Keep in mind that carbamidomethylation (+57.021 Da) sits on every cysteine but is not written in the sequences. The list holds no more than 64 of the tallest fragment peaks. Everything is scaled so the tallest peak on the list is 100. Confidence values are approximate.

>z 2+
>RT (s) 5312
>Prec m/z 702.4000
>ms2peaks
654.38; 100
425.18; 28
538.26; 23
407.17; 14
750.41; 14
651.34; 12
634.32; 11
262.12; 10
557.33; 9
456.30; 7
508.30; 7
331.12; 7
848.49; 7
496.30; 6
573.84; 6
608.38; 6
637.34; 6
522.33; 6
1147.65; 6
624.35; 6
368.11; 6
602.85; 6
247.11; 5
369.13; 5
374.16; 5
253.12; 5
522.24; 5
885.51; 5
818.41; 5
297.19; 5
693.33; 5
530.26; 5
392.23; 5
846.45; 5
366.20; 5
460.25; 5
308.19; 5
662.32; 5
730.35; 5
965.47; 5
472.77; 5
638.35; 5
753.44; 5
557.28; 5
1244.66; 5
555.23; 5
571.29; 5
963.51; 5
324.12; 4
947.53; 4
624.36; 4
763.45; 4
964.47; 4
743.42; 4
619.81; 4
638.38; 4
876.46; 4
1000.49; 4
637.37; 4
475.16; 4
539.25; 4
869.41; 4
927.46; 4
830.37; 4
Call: NFYIIVPPLTLN (confidence 99%)
Mods: none
Formula: C69H106N14O17
Calculated mass: 1402.7860 Da
Matched intensity: 46%
Source protein: WASH complex subunit 4 (WASHC4, Q2M389)
Neutral mass: 1402.785 Da
Order taken from the database: N1-F2, P8-N12
Peak identities:
* 262.12 = b2
* 308.19 = internal-PPL
* 407.17 = b3-H2O
* 425.18 = b3
* 538.26 = b4
* 557.33 = y5
* 634.32 = b5-NH3
* 651.34 = b5
* 654.38 = y6
* 750.41 = b6
* 753.44 = y7

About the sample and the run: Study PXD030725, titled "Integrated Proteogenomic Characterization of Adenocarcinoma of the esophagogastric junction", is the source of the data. Sampled organism(s): Homo sapiens. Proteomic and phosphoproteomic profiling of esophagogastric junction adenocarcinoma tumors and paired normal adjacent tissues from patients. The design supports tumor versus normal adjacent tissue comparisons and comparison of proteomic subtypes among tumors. Conditions of this sample: material: esophagogastric junction tissue. Protease for the digest: trypsin. The spectra were recorded on autoflex.